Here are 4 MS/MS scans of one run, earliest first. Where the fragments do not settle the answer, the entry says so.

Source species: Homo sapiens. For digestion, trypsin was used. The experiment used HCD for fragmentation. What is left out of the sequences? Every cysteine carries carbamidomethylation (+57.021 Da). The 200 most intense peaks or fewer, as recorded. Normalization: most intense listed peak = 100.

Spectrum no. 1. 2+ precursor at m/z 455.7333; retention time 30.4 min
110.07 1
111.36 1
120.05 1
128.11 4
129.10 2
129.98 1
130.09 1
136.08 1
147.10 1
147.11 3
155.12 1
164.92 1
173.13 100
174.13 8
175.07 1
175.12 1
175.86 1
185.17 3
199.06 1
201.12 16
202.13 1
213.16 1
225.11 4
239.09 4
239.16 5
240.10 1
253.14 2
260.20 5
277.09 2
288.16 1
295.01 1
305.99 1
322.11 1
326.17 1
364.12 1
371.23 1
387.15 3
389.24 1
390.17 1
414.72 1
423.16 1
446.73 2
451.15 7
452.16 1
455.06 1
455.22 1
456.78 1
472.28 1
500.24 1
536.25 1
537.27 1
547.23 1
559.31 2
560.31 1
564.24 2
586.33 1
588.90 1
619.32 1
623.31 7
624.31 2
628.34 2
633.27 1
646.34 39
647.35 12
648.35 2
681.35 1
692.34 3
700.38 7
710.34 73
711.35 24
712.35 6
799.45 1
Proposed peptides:
* SISSM[Oxidation]ELK - 0.99
Modified residues: oxidation on M5
Intensity explained: 86%
Ion assignments: 173.13 a2, 710.34 y6, 646.34 y6-CH4SO, 711.35 y6 isotope, 201.12 b2, 647.35 y6-CH4SO isotope, 174.13 a2 isotope, 623.31 y5, 451.15 internal SSM[Oxidation]E, 712.35 y6 2nd isotope, 260.20 y2, 692.34 y6-H2O, 147.11 y1, 624.31 y5 isotope, 446.73 precursor-H2O 2+, 559.31 y5-CH4SO, 129.10 y1-H2O, 277.09 internal M[Oxidation]E, 648.35 y6-CH4SO 2nd isotope, 130.09 y1-NH3, 371.23 y3-H2O, 322.11 internal SSM[Oxidation], 452.16 internal SSM[Oxidation]E isotope, 202.13 b2 isotope, 390.17 internal M[Oxidation]EL, 364.12 internal SM[Oxidation]E, 389.24 y3, 288.16 b3, 175.07 internal SS, 472.28 y4-CH4SO

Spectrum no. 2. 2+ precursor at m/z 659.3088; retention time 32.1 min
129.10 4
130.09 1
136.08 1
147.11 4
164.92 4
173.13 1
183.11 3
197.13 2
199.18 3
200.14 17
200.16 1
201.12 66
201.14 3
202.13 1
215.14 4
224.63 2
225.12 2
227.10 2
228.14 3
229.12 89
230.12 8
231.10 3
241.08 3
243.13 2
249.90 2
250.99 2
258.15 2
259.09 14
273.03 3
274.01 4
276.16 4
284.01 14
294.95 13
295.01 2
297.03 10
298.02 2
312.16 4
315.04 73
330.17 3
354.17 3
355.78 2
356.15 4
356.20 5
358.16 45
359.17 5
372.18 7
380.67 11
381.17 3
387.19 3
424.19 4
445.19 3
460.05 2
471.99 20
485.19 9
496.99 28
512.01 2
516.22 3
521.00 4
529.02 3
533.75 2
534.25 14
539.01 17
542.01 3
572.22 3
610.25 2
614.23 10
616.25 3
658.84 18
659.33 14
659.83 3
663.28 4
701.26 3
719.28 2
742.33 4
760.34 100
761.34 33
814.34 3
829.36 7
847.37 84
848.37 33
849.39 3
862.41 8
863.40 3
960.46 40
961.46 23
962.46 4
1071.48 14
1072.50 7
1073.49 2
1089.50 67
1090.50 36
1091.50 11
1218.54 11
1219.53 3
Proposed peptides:
* VEQ[Deamidated]LSPEEEEK - 0.99
Modified residues: deamidation on Q3
Intensity explained: 70%
Ion assignments: 760.34 y6, 229.12 b2, 847.37 y7, 1089.50 y9, 201.12 a2, 358.16 b3, 960.46 y8, 1090.50 y9 isotope, 761.34 y6 isotope, 848.37 y7 isotope, 961.46 y8 isotope, 259.09 internal EQ[Deamidated], 1071.48 y9-H2O, 534.25 y4, 1091.50 y9 2nd isotope, 380.67 y6 2+, 1218.54 y10, 614.23 internal PEEEE, 485.19 internal PEEE, 230.12 b2 isotope, 372.18 internal EQ[Deamidated]L, 829.36 y7-H2O, 359.17 b3 isotope, 276.16 y2, 356.15 internal PEE, 742.33 y6-H2O, 962.46 y8 2nd isotope, 147.11 y1, 663.28 y5, 215.14 internal Q[Deamidated]L-CO, 129.10 y1-H2O, 424.19 y7 2+, 381.17 y6 2+ isotope, 241.08 internal EQ[Deamidated]-H2O, 330.17 a3, 231.10 internal EQ[Deamidated]-CO, 387.19 y3-H2O, 354.17 internal EQ[Deamidated]L-H2O, 258.15 y2-H2O, 227.10 internal PE, 243.13 internal Q[Deamidated]L, 202.13 a2 isotope, 130.09 y1-NH3

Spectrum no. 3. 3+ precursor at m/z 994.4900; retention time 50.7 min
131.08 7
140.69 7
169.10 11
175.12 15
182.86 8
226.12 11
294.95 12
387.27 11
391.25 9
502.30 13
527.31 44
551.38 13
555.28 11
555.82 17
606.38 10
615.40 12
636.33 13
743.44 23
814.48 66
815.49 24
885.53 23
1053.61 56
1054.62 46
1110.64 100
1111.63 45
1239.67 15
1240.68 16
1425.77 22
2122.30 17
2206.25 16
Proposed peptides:
* ESPGALVETSAGEEAQGQEGPAAAQLDVLR via the M+1 peak - 0.75
* ESPGALVETSAGEEAQ[Deamidated]GQEGPAAAQLDVLR - 0.10
* ESPGALVETSAGEEAQGQ[Deamidated]EGPAAAQLDVLR - 0.05
Ion assignments (first sequence): 1110.64 y11, 814.48 y7, 1053.61 y10, 1054.62 y10 isotope, 527.31 y10 2+, 815.49 y7 isotope, 885.53 y8, 743.44 y6, 555.82 y11 2+, 1240.68 y12 isotope, 175.12 y1, 1239.67 y12, 636.33 b7-H2O, 502.30 y4, 615.40 y5, 169.10 internal PA, 555.28 b6, 387.27 y3, 226.12 internal PGA

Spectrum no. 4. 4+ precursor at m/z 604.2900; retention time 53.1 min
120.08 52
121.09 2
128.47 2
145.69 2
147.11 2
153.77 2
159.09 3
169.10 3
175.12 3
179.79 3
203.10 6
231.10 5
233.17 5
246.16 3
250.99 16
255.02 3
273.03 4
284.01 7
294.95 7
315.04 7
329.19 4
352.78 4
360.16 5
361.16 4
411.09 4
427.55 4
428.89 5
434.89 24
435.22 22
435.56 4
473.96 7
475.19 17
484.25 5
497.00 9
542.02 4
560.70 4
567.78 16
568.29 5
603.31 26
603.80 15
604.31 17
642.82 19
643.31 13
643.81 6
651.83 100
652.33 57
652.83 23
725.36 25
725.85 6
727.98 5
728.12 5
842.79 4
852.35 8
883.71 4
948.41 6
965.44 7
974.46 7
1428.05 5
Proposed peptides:
* TEPFDDFLFPASSRPSGSETAR - 0.90
Modified residues: none
Intensity explained: 66%
Ion assignments: 651.83 y13 2+, 652.33 y13 2+ isotope, 120.08 F immonium, 725.36 y14 2+, 434.89 y13 3+, 652.83 y13 2+ 2nd isotope, 435.22 y13 3+ isotope, 642.82 y13-H2O 2+, 475.19 internal PFDD, 567.78 y11 2+, 643.31 y13-NH3 2+, 852.35 b7, 965.44 b8, 203.10 a2, 643.81 y13-NH3 2+ isotope, 568.29 y11 2+ isotope, 231.10 b2, 360.16 internal PFD, 329.19 y3-H2O, 175.12 y1, 246.16 y2, 169.10 internal PA, 121.09 F immonium isotope